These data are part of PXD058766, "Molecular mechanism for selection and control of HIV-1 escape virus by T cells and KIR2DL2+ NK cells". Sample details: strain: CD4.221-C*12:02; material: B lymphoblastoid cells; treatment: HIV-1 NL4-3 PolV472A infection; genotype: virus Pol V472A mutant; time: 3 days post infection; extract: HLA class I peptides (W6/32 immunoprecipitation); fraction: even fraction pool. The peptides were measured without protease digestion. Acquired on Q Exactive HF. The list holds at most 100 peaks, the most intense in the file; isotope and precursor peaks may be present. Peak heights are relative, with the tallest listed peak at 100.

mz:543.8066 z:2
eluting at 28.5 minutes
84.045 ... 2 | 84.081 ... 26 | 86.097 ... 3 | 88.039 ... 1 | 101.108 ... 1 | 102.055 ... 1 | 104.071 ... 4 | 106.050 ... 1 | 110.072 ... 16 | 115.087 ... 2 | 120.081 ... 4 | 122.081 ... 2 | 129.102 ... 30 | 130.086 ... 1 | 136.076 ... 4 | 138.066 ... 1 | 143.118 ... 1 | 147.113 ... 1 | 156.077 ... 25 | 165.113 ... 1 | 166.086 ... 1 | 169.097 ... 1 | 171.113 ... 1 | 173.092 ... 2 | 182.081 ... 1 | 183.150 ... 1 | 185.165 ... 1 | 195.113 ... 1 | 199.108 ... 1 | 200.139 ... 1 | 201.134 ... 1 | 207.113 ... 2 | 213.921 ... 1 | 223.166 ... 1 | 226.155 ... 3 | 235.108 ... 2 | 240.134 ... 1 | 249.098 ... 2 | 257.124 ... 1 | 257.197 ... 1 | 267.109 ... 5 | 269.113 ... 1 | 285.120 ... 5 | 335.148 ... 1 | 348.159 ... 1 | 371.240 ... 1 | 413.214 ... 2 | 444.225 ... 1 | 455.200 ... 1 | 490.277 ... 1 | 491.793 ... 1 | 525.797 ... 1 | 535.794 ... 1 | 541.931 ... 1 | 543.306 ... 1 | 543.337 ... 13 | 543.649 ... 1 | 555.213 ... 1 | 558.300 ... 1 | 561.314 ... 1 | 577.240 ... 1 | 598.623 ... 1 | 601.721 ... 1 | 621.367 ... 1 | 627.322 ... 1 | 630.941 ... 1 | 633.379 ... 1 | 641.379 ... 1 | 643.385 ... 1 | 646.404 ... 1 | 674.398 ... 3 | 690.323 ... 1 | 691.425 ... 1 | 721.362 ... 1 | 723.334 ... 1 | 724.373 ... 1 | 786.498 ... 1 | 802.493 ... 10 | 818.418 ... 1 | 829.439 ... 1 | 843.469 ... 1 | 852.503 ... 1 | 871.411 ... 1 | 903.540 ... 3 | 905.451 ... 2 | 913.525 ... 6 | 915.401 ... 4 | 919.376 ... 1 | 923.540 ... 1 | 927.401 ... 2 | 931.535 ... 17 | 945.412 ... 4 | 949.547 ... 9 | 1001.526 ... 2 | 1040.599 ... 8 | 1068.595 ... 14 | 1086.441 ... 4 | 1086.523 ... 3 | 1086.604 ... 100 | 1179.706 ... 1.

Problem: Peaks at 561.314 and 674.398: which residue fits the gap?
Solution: The gap comes to 113.084. The residue that fits is leucine or isoleucine (L/I), residue mass 113.084.

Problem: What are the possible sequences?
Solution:
- YAVRAIKEH - secure, 99%

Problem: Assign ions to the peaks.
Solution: E-H2O immonium at 84.045, K-NH3 immonium at 84.081, L/I immonium at 86.097, K immonium at 101.108, E immonium at 102.055, H immonium at 110.072, Y immonium at 136.076, y1-H2O at 138.066, y1 at 156.077, a2 at 207.113, b2 at 235.108, y2-H2O at 267.109, y2 at 285.120, y3 at 413.214, b4 at 490.277, b5 at 561.314, a6 at 646.404, b6 at 674.398, b7 at 802.493, y7 at 852.503, a8 at 903.540, b8-H2O at 913.525, y8 at 923.540, b8 at 931.535, precursor at 1086.604

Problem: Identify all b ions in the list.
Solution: b2, b4, b5, b6, b7 and b8.

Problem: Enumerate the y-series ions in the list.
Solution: y1, y2, y3, y7 and y8.

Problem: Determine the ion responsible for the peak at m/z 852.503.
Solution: m/z 852.503, ion y7, the last 7 residues (VRAIKEH), charge 1+.

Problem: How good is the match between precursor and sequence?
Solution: We calculate m/z 543.8064, so the error is +0.4 ppm.